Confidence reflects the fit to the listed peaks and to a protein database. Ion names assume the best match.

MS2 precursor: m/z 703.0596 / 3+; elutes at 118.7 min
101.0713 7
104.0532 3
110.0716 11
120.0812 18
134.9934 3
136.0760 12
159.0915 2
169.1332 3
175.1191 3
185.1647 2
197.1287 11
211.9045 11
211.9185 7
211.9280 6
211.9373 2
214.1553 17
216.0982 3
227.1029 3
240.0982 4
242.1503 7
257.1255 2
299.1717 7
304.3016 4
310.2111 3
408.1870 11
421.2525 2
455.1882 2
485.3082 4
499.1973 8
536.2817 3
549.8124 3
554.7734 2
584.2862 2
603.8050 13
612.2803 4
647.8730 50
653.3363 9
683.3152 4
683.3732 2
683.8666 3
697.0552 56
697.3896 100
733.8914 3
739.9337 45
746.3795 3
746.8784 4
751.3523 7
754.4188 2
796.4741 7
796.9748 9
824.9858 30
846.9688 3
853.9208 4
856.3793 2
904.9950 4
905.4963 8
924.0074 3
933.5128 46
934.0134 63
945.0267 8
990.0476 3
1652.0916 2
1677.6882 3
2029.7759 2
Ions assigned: 101.0713 = a1, 120.0812 = imm(F), 169.1332 = int. PV-CO, 175.1191 = y1, 197.1287 = int. PV, 214.1553 = a2, 242.1503 = b2, 299.1717 = b3, 310.2111 = int. LPV, 499.1973 = b5-NH3, 549.8124 = y10²⁺, 612.2803 = b6-NH3, 647.8730 = y12²⁺, 683.3152 = b7-NH3, 697.0552 = parent-H2O³⁺, 697.3896 = parent-NH3³⁺, 739.9337 = y14²⁺, 796.4741 = y15²⁺, 796.9748 = y15²⁺+i, 824.9858 = y16²⁺, 904.9950 = y17²⁺, 933.5128 = y18²⁺, 934.0134 = y18²⁺+i, 990.0476 = y19²⁺
Proposed peptide: QLGC[+57.0215]GLALPVPRPLAFGQGR - 90%
Modified residues: carbamidomethylation on C4; Formula: C94H155N29O24S; Monoisotopic mass: 2106.1520 Da; Precursor error: +2.3 ppm; Intensity explained: 73%; Protein match: Scavenger receptor cysteine-rich domain-containing group B protein (SSC4D, Q8WTU2); Protein positions: 98-117; Taxon: Homo sapiens; Order not fixed by the main ion series: A7-L8, P9-V10, P11-G19

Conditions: The biological material was derived from Homo sapiens. Experimental condition: strain: U2OS; material: cells; method: Q Exactive HF. The digestion used trypsin. Fragmentation mode: HCD.